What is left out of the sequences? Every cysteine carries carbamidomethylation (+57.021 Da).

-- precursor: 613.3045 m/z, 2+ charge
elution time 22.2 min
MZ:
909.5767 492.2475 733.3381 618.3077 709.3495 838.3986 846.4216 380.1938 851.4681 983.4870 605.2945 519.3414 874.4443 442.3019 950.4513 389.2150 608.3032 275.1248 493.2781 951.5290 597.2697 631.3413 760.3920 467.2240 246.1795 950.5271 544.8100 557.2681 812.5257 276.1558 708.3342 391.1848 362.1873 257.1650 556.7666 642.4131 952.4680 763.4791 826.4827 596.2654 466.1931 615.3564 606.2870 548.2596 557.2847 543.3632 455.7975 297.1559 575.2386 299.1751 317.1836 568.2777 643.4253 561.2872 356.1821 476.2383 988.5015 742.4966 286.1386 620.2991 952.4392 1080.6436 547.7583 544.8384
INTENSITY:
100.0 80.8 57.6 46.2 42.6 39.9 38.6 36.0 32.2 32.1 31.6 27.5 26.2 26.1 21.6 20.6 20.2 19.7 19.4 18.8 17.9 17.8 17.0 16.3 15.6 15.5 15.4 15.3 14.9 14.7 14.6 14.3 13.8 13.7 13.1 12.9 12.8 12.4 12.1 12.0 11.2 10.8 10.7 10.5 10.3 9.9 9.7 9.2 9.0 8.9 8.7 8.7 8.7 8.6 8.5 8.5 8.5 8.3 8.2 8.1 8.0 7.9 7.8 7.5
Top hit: IEHIDGGLDEK
Chance of being right: 99%
Mods: none
Monoisotopic mass: 1224.5986 Da
Intensity explained: 37%
Bonds covered: 8 of 10
Precursor neutral mass: 1224.594 Da
Stretches of unproven order: G7-L8, E10-K11
Peak labels: 492.25 is y9²⁺, 733.34 is y7, 618.31 is y6, 846.42 is y8, 380.19 is b3, 983.49 is y9, 950.45 is b9, 608.30 is b5, 493.28 is b4, 557.27 is y10²⁺ isotope, 276.16 is y2, 391.18 is y3, 362.19 is b3-H2O, 556.77 is y10²⁺, 548.26 is y10-NH3²⁺, 561.29 is y5, 286.14 is internal IDG, 547.76 is y10-H2O²⁺

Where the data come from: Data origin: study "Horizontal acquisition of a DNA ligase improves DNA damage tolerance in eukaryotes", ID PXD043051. Sample from Adineta vaga. Recorded for this sample: material: whole animal soluble protein extract. The protein sample was treated with trypsin for digestion. These spectra were measured on timsTOF Pro.